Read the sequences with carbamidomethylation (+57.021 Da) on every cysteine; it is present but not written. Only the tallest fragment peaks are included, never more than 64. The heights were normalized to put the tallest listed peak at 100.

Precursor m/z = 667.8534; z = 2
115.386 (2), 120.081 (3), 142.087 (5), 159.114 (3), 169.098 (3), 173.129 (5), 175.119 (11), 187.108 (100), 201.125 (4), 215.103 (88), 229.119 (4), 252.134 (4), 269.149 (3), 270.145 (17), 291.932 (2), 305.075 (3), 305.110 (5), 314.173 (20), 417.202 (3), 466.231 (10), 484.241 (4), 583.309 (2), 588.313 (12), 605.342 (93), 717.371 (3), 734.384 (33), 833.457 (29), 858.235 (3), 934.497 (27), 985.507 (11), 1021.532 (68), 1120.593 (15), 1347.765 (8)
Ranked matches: {"DVVSTVEPGYLR": 0.99}
Modifications: none
Elemental formula: C59H95N15O20
Calculated mass: 1333.6878 Da
From protein: Aromatic-L-amino-acid decarboxylase (SMACR_00940, A0A8S8ZWU6)
Protein positions: 28-39
Protein's organism: Sordaria macrospora
Precursor neutral mass: 1333.692 Da
Ions assigned: TV-CO internal (173.129); y1 (175.119); a2 (187.108); TV internal (201.125); b2 (215.103); VE internal (229.119); b3 (314.173); b5-H2O (484.241); b6-H2O (583.309); y5-NH3 (588.313); y5 (605.342); y6 (734.384); y7 (833.457); y8 (934.497); y9 (1021.532); y10 (1120.593)

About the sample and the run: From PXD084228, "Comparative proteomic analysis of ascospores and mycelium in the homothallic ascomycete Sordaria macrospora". Biological source: Sordaria macrospora. Conditions of this sample: genotype: wild type; medium: SWG medium. The protease here was trypsin. The fragmentation method was HCD, and the measurements were made on Q Exactive HF.